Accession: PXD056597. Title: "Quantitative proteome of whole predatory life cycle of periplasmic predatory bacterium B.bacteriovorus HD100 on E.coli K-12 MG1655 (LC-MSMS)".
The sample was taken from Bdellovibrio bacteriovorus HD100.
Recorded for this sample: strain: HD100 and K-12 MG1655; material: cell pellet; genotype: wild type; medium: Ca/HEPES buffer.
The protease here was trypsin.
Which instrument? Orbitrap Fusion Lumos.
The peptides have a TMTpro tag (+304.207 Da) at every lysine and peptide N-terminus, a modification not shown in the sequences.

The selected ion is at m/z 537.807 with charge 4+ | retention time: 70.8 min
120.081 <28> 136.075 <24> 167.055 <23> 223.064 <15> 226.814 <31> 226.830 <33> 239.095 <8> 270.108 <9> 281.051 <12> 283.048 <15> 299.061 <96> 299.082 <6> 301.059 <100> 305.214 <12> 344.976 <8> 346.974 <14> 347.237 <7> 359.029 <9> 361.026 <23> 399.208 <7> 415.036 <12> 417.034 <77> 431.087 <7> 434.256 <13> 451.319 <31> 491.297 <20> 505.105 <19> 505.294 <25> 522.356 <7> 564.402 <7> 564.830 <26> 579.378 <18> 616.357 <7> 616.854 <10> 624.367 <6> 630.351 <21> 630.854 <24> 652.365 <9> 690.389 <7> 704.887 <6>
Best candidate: EKDFMFYGAK - high
Mods: only the fixed ones
Bond coverage: 7 of 9
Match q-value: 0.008
From protein: Uncharacterized protein (Bd2932, Q6MJ51)
Residues: 787-796
Protein's organism: Bdellovibrio bacteriovorus
Measured neutral mass: 2147.199 Da
Assigned peaks:
120.081 Imm-F
136.075 Imm-Y
305.214 intact tag
434.256 b(1)
451.319 y(1)
491.297 b(3)^2+
522.356 y(2)
564.830 b(4)^2+
579.378 y(3)
630.351 b(5)^2+
630.854 b(5)^2+ isotope